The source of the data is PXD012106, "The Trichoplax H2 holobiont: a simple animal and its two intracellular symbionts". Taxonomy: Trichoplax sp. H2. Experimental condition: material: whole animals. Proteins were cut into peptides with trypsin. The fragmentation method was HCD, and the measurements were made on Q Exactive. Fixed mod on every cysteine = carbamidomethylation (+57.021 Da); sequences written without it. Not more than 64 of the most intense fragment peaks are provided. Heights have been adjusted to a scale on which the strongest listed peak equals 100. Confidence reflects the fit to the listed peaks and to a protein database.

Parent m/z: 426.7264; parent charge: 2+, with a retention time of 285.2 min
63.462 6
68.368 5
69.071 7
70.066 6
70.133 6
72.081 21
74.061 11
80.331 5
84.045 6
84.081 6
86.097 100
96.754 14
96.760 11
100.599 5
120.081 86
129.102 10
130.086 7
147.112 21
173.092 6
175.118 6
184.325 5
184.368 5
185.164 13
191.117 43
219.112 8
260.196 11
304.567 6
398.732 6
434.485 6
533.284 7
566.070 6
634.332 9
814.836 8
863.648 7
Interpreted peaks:
74.06  imm. T
84.08  imm. K-NH3
86.10  imm. L/I
120.08  imm. F
129.10  y1-H2O
130.09  y1-NH3
147.11  y1
173.09  internal TA
191.12  a2
219.11  b2
260.20  y2
634.33  y6
Sequence: AFTASDLK
Assignment confidence: 0.95
Lower-ranked matches: none close
Mods: none
Explained intensity: 66%
Bond coverage: 3 of 7
Measured neutral mass: 851.438 Da
Order taken from the database: A1-F2, T3-D6